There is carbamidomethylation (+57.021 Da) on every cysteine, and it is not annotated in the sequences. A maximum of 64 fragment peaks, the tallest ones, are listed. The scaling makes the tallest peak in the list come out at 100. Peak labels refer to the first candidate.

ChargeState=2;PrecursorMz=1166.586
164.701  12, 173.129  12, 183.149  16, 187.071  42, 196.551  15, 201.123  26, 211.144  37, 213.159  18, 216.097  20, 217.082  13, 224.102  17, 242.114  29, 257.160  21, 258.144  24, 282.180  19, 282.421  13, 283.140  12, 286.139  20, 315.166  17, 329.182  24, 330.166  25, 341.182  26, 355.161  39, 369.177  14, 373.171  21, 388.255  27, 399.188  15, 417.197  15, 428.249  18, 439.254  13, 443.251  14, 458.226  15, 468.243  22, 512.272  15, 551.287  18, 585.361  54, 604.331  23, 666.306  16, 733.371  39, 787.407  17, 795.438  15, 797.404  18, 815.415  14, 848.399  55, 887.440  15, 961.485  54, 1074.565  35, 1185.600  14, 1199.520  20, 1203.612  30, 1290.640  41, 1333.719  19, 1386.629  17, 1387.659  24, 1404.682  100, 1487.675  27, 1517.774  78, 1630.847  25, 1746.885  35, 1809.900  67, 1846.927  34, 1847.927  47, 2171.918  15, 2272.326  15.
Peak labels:
388.255: y3 +LQK
604.331: y5 +TD
733.371: y6 +E
848.399: y7 +D
961.485: y8 +L
1074.565: y9 +L
1203.612: y10 +E
1290.640: y11 +S
1404.682: y12 +N
1517.774: y13 +I
1630.847: y14 +L
1846.927: y16 +TD
187.071: b2 +GE
286.139: b3 +V
373.171: b4 +S
815.415: b8
257.160: y2-18
1185.600: y10-18
1387.659: y12-17
355.161: b4-18
468.243: b5-18
797.404: b8-18
258.144: a3
173.129: internal SI-28
201.123: internal SI
217.082: internal TD
315.166: internal INS
330.166: internal ITD
417.197: internal SITD
428.249: internal LINS
443.251: internal ITDL
458.226: internal TDLQ
1847.927: y16 M+1
Peptide call: GEVSITDLINSELLDETDLQK
Assignment confidence: 90%
Next best: nothing close
Modifications: none | Elemental formula: C99H166N24O40 | Monoisotopic mass: 2331.1693 Da | Explained intensity: 60% | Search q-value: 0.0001 | Source protein: Desmoplakin (DSP, A0A671Y523) | Residues: 2060-2080 | Species: Sparus aurata

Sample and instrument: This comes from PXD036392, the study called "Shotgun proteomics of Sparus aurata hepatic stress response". In terms of species, the sample is from Sparus aurata. Conditions of this sample: material: liver; trial: overcrowding; time: 54 days. The protein sample was treated with trypsin for digestion. Acquisition instrument: Q Exactive.